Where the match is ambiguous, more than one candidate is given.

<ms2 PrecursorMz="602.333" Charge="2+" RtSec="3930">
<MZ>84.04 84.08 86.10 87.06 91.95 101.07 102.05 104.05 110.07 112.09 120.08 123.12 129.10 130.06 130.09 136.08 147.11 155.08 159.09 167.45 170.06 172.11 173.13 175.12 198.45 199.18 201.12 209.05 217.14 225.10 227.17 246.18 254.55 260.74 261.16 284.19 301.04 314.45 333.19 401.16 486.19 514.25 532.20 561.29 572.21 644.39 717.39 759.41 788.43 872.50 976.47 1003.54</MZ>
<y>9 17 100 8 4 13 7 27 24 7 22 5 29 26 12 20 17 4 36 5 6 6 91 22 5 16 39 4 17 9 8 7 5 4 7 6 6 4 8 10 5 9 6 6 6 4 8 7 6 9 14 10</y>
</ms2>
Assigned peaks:
ion	m/z
imm(K-NH3)	84.08
imm(L/I)	86.10
imm(M)	104.05
y1-H2O	129.10
y1-NH3	130.09
y1	147.11
a2	173.13
b2	201.12
y2	246.18
LDGD internal	401.16
y6	644.39
y7	759.41
y8	872.50
y9	1003.54
Top hit: TVMLDGDLLVK
Chance of being right: 99%
Mods: none
Molecular formula: C53H94N12O17S
Calculated mass: 1202.6581 Da
Bond coverage: 6 of 10
Protein match: UDP-2,3-diacylglucosamine pyrophosphatase (NITMOv2_3535, A0A0K2GH48)
Location: 251-261
Organism: Nitrospira moscoviensis
Precursor neutral mass: 1202.651 Da
Residues whose order the peaks leave open: T1-V2, G6-L9
Probable second peptide in the scan: ILGMAGVLDSAR/2 at m/z 601.83, with y1 175.12, b2 227.17, b3 284.19, y3 333.19, y5 561.29, y7 717.39, y8 788.43

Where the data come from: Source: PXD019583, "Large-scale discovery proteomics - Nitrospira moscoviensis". The sample was taken from Nitrospira moscoviensis. Soluble proteins: bead/sonication lysis, TCA precipitation, urea, DTT/IAM, trypsin, high pH RP fractionation (8 fractions). Membranes: French press, ultracentrifugation, DDM solubilisation, LysC/trypsin/chymotrypsin digests, Oasis HLB. Nano-LC DDA on Q Exactive Plus, duplicate injections. Conditions of this sample: run type: fraction series; strain: M-1; genome: NZ_CP011801.1; material: cells; medium: NOB mineral salts medium with nitrite; setting: membrane bioreactor, steady state; extract: soluble protein fraction, high pH reversed-phase fractionated; fraction: high pH fraction 8. The proteins had been digested by trypsin.